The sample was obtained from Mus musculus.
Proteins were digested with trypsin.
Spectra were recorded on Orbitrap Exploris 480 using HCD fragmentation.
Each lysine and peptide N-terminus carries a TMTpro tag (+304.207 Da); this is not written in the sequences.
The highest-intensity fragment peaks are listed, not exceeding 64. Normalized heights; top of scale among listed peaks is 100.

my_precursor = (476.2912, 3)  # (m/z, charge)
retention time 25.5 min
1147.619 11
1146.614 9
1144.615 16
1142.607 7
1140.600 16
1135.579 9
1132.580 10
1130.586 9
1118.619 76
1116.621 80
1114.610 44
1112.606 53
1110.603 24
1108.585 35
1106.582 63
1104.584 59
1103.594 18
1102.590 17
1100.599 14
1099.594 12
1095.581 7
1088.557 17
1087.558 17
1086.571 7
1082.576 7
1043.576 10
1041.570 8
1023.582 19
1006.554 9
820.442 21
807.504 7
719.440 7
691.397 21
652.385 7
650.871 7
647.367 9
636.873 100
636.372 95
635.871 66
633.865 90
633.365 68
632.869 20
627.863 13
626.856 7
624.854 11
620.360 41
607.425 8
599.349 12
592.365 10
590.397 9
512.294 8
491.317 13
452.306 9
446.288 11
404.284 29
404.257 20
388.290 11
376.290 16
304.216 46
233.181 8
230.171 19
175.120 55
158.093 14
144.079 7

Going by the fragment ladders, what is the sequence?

Precursor m/z = 476.2912, charge = 3+, neutral mass = 1425.852 Da.

y ions read from the C-terminal end; the starting point is water plus a proton (19.018):
y1 175.120: +156.102 = R
y2 607.425: +432.305 = K(+304.21)
y4 807.504: +200.079 = a gap consistent with A + E, or C + P
y6 1023.582: +216.078 = a gap consistent with C + L/I, or D + T, or E + S
Last y -> MH+ (whole peptide): 403.28 = V with the terminal +304.21

The b series goes from the N-terminus, and its starting value is a proton (1.007):
b1 404.284: +403.277 = V with the terminal +304.21
b2 491.317: +87.033 = S
b3 620.360: +129.043 = E
b4 691.397: +71.037 = A
b5 820.442: +129.045 = E
Between the last b ion and the whole peptide (MH+ - H2O): 588.41 = a gap consistent with K(+304.21) + R

Matched peptide: VSEAEKR. Calculated mass: 1425.844 Da.

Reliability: very strong
Peak assignments:
y1-NH3 158.093
y1 175.120
y2^2+ 304.216
a1 376.290
y4^2+ 404.257
b1 404.284
b2 491.317
y6^2+ 512.294
y2-NH3 590.397
a3 592.365
y2 607.425
b3 620.360
b4 691.397
y3-NH3 719.440
y4 807.504
b5 820.442
y6-NH3 1006.554
y6 1023.582